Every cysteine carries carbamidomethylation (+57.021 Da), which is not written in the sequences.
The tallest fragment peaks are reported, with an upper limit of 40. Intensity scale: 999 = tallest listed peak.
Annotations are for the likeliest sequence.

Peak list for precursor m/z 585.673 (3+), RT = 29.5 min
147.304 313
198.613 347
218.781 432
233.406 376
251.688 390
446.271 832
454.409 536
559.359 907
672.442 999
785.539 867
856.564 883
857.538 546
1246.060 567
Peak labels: 446.271 is y4, 559.359 is y5, 672.442 is y6, 785.539 is y7, 856.564 is y8
Leading candidate: LEDLSNNIAILIGTLR - 90%
Mods: none
Chemical formula: C77H135N21O25
Matched intensity: 56%
Precursor neutral mass: 1753.997 Da
Residues the ladder does not order: L1-I8, G13-R16

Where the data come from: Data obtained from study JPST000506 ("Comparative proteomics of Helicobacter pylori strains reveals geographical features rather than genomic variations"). Cleaved with trypsin.